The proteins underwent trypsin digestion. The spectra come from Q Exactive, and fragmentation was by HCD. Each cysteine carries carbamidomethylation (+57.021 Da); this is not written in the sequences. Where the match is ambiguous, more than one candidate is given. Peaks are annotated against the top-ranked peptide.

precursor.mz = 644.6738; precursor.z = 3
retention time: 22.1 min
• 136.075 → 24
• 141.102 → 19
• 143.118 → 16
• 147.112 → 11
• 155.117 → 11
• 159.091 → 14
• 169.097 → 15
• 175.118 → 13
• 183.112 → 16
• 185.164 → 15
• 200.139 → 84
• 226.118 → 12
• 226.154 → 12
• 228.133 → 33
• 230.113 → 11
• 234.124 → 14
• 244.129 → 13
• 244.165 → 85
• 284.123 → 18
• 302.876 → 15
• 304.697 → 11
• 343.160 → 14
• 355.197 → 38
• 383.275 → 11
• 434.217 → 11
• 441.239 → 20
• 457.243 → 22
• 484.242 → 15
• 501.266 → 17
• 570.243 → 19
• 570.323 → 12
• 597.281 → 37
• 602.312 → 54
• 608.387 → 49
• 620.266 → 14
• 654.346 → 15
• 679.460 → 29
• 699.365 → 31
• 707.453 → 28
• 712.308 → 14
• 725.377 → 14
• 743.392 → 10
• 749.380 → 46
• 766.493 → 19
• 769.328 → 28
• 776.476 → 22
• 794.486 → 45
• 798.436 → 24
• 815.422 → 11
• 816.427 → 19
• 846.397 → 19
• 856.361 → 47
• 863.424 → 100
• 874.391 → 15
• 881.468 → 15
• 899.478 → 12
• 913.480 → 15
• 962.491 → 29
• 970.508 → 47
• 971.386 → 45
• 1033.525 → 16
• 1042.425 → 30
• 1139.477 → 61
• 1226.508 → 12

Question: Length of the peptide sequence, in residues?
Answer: Residues: 17.

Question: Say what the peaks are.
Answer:
147.112 y1 +K
244.165 y2 +P
501.266 y4 +QE
602.312 y5 +T
749.380 y6 +F
863.424 y7 +N
962.491 y8 +V
1033.525 y9 +A
228.133 b2 +NI
343.160 b3 +D
570.323 b5 +KV
699.365 b6 +E
798.436 b7 +V
899.478 b8 +T
970.508 b9 +A
226.154 y2-18
355.197 y3-18
484.242 y4-17
846.397 y7-17
881.468 b8-18
441.239 b8-18(2+)
200.139 a2
230.113 int TQ
244.129 int DK

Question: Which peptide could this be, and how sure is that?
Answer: NIDKVEVTAVNFTQEPK [0.99]
Probable co-eluting peptide: LRLPQVSPADSGDYVCR, 3+, precursor 644.99. Ions: y1 175.118, b3 383.275, y3 434.217, y4 597.281, b5 608.387, b6 707.453, y5 712.308, y6 769.328, b7 794.486, y7 856.361, y8 971.386, y9 1042.425, y10 1139.477, y11 1226.508